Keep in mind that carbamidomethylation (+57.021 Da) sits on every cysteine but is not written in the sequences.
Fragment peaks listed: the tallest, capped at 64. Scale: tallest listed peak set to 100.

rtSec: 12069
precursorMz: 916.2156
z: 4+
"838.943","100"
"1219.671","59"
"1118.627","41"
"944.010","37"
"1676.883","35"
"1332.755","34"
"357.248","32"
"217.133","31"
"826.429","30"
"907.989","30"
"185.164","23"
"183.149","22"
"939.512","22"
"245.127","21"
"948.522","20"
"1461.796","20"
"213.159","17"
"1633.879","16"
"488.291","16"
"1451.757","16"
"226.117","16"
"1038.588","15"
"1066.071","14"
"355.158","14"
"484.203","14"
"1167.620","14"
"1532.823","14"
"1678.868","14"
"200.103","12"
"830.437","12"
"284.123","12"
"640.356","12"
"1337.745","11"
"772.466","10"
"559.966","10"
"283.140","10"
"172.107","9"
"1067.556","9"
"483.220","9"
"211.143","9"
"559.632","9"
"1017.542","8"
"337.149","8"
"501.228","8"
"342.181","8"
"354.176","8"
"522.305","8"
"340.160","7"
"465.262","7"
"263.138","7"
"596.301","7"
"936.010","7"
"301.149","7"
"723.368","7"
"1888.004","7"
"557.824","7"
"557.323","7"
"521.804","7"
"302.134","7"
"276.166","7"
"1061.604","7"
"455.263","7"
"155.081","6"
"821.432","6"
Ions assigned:
m/z 185.16: a2
m/z 213.16: b2
m/z 276.17: y2
m/z 283.14: internal ANP
m/z 340.16: internal PQN
m/z 342.18: internal PFP
m/z 455.26: internal PFPI
m/z 559.63: y14^3
m/z 559.97: y14^3 isotope
m/z 640.36: y5
m/z 723.37: b8-NH3
m/z 826.43: y6
m/z 830.44: y14-NH3^2
m/z 838.94: y14^2
m/z 939.51: y7
m/z 944.01: y16^2
m/z 1017.54: y17^2
m/z 1038.59: y8
m/z 1066.07: y18^2
m/z 1167.62: y9
m/z 1451.76: y12
m/z 1676.88: y14
Candidates:
#1 LVEGGNGLENFDTANPFPIPQNGLEVIWNHITR - probable
Precursor error: +0.2 ppm

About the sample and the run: The sample material stems from Pseudomonas aeruginosa PAO1. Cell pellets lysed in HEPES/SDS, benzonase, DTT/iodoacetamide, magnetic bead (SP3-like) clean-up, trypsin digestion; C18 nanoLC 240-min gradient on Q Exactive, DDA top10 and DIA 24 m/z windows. Sample conditions: material: cells; medium: M9 minimal medium; time: 16 h (mid-log phase). Enzyme used for proteolysis: trypsin. Instrument = Q Exactive.